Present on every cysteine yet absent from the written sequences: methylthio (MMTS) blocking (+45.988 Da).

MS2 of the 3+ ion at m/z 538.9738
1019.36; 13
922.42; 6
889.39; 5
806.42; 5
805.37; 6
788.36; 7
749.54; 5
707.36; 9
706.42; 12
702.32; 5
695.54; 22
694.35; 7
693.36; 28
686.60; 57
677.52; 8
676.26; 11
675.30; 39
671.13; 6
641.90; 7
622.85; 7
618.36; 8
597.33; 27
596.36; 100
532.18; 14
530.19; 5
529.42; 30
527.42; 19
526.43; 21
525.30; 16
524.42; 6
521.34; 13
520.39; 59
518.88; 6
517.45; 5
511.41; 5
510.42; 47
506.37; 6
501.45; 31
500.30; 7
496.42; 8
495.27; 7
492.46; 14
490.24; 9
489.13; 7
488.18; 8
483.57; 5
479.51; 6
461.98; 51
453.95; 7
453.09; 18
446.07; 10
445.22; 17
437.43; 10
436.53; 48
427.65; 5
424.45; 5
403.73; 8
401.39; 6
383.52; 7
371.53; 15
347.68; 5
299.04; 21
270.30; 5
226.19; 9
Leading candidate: PKPTTPAPTQPQPVR 0.99
Intensity explained: 42%
Bond coverage: 5 of 14
Taxon: Bemisia tabaci
Observed mass: 1613.900 Da
Stretches of unproven order: P1-K2, P3-T5, P6-A7, P8-Q10, P11-Q12, P13-R15
Annotation: {"y(5)": 596.36, "y(8)": 922.42, "y(8)(2+)": 461.98, "y(13)(2+)": 695.54, "b(2)": 226.19, "b(5)": 525.30, "b(7)": 693.36, "b(10)(2+)": 510.42, "b(12)(2+)": 622.85, "y(6)-H2O": 706.42, "y(13)-H2O(2+)": 686.60, "b(10)-H2O(2+)": 501.45, "y(5)+i": 597.33, "b(7)+i": 694.35}

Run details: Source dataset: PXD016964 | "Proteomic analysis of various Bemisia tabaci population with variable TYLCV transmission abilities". The sample under study is from Bemisia tabaci. Experimental condition: material: whole adult insects; medium: cotton seedlings. Digestion of the proteins employed trypsin. Run on LTQ Orbitrap Velos. Fragment masses are of low resolution, good to about 0.5 m/z.